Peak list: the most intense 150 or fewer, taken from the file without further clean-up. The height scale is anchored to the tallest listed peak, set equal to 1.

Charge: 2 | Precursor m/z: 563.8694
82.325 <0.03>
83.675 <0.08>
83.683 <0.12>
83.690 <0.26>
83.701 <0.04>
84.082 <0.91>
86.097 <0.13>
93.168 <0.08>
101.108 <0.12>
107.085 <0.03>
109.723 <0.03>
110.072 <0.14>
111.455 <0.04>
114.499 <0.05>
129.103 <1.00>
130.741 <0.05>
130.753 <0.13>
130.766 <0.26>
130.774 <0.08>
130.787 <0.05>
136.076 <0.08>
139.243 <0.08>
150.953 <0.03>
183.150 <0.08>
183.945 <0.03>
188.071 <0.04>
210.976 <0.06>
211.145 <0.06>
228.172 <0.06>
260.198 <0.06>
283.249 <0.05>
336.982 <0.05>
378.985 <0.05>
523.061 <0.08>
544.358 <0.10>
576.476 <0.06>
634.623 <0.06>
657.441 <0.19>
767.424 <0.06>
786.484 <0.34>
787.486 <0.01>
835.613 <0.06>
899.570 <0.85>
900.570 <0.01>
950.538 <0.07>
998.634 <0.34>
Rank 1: KVLELQRKL
Estimated confidence: very strong, 99%
Modified residues: none | Chemical formula: C51H95N15O13 | Intensity explained: 48% | Bonds covered: 6 of 8 | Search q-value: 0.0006 | Organism: Homo sapiens | Order not shown by the fragments: Q6-R7, K8-L9
Peak identities:
m/z 84.082: imm K-NH3
m/z 86.097: imm L/I
m/z 101.108: a1
m/z 211.145: b2-NH3
m/z 228.172: b2
m/z 260.198: y2
m/z 544.358: y4
m/z 657.441: y5
m/z 786.484: y6
m/z 787.486: y6 M+1
m/z 899.570: y7
m/z 900.570: y7 M+1
m/z 998.634: y8

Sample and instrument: The sample derives from Homo sapiens. The study sought tumor-specific antigens for an anti-leukemia vaccine by deep profiling of MHC class I-presented peptides from primary acute myeloid leukemia samples of 19 patients. Immunopeptidomes were searched against personalized canonical proteomes derived from each patient's RNA sequencing. One patient sample was expanded as a xenograft tumor in immunodeficient mice. Sample details: material: leukemic blasts; clinical group: acute myeloid leukemia; extract: MHC class I peptides. No protease digestion was performed before the peptides were measured. Acquisition instrument: Q Exactive HF.